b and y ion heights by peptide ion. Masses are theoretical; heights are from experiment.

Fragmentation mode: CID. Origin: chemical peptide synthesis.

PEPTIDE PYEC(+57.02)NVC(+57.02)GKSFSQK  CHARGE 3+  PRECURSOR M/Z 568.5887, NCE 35
261.12 10 b2
275.17 1 y2
362.20 3 y3
390.17 4 b3
391.21 4 y7^2
471.23 6 y8^2
509.27 2 y4
520.76 4 y9^2
550.20 11 b4
554.73 4 b9^2
577.78 5 y10^2
596.30 11 y5
598.25 2 b10^2
657.80 26 y11^2
664.24 6 b5
671.78 1 b11^2
715.30 2 b12^2
722.32 100 y12^2
724.40 3 y6
763.31 7 b6
779.33 4 b13^2
781.42 8 y7
803.85 70 y13^2
923.34 3 b7
941.45 5 y8

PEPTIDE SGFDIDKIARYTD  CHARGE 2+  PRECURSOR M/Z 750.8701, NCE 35
235.09 2 y2
292.13 7 b3
398.16 3 y3
407.16 43 b4
433.74 5 y7^2
474.25 6 b9^2
491.25 7 y8^2
520.24 24 b5
547.80 17 y9^2
552.30 33 b10^2
554.26 32 y4
605.31 28 y10^2
625.29 100 y5
633.83 19 b11^2
635.27 28 b6
678.84 17 y11^2
684.35 56 b12^2
707.35 17 y12^2
738.38 44 y6
763.36 7 b7
866.47 97 y7
876.45 35 b8
947.48 18 b9
981.50 87 y8
1094.58 29 y9
1103.58 15 b10
1209.61 12 y10
1266.65 3 b11

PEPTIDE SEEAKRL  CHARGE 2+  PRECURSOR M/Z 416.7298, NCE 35
217.08 59 b2
244.17 4 y4^2
288.20 26 y2
308.69 28 y5^2
346.12 16 b3
351.18 22 b6^2
373.21 13 y6^2
487.34 68 y4
616.38 100 y5

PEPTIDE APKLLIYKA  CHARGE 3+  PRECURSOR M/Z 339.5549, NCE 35
169.10 2 b2
191.11 3 y3^2
218.15 3 y2
247.65 100 y4^2
262.18 25 b5^2
297.19 2 b3
318.73 31 b6^2
381.21 80 y3
410.28 9 b4
424.78 19 y7^2
473.31 100 y8^2
494.30 41 y4
523.36 41 b5
636.44 2 b6

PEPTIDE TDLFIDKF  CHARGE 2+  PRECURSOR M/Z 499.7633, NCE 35
166.09 56 y1
217.08 31 b2
294.18 14 y2
330.17 41 b3
335.18 10 y5^2
391.73 6 y6^2
409.21 55 y3
417.22 74 b7^2
449.24 15 y7^2
477.23 83 b4
522.29 71 y4
590.32 40 b5
669.36 87 y5
705.35 21 b6
782.44 74 y6
833.44 100 b7
897.47 4 y7

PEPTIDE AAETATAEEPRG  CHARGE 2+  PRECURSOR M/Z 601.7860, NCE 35
232.14 2 y2
272.12 5 b3
329.19 55 y3
373.17 9 b4
415.70 3 y8^2
444.21 43 b5
458.24 48 y4
466.23 2 y9^2
530.75 15 y10^2
545.26 24 b6
564.27 24 b11^2
566.27 4 y11^2
587.28 50 y5
616.29 16 b7
658.32 43 y6
745.34 25 b8
759.36 100 y7
830.40 19 y8
874.38 35 b9
931.45 20 y9
971.43 1 b10
1060.49 2 y10

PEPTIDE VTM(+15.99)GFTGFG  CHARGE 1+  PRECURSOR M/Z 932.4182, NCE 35
348.16 1 b3
381.18 1 y4
405.18 3 b4
528.25 3 y5
552.25 22 b5
585.27 6 y6
653.30 22 b6
710.32 24 b7
732.30 23 y7
833.35 4 y8
857.39 100 b8

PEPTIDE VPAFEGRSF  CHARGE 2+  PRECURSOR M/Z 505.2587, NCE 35
166.09 2 y1
197.13 4 b2
268.17 3 b3
415.23 2 b4
422.72 4 b8^2
455.72 100 y8^2
466.24 8 y4
544.28 2 b5
595.28 11 y5
742.35 12 y6
813.39 15 y7
844.43 2 b8
910.44 4 y8

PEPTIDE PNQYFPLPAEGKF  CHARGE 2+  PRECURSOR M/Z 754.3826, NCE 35
294.18 1 y2
340.16 15 b3
351.20 7 y3
480.25 5 y4
503.22 17 b4
551.28 4 y5
584.81 2 y10^2
648.34 79 y6
650.29 38 b5
671.84 8 b12^2
705.86 6 y12^2
761.42 3 y7
858.47 100 y8
860.43 50 b7
957.48 3 b8
1005.54 48 y9
1028.52 6 b9
1157.56 13 b10
1168.60 21 y10
1214.58 4 b11
1296.66 11 y11
1342.68 1 b12
1410.71 1 y12

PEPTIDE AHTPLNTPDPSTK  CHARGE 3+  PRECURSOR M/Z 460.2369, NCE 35
209.10 20 b2
310.15 10 b3
317.67 10 b6^2
322.67 55 y6^2
335.19 10 y3
368.19 50 b7^2
373.19 10 y7^2
432.25 100 y4
520.29 15 b5
547.27 10 y5
616.80 10 b12^2
634.33 20 b6
644.33 95 y6
735.38 10 b7
745.37 5 y7

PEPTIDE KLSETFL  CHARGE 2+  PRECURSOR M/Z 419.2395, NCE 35
132.10 18 y1
242.19 6 b2
279.17 13 y2
280.16 2 b5^2
329.22 3 b3
353.69 8 b6^2
380.22 7 y3
458.26 9 b4
509.26 4 y4
559.31 17 b5
596.29 7 y5
706.38 100 b6

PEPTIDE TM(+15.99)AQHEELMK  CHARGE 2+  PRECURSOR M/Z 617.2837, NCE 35
249.09 4 b2
278.15 3 y2
320.13 2 b3
391.24 6 y3
448.19 4 b4
457.72 2 y7^2
478.71 2 b8^2
493.24 8 y8^2
520.28 7 y4
544.23 4 b9^2
566.76 5 y9^2
585.24 100 b5
649.32 6 y5
714.29 5 b6
786.38 15 y6
843.33 10 b7
914.44 4 y7
956.41 10 b8
985.48 26 y8
1087.45 17 b9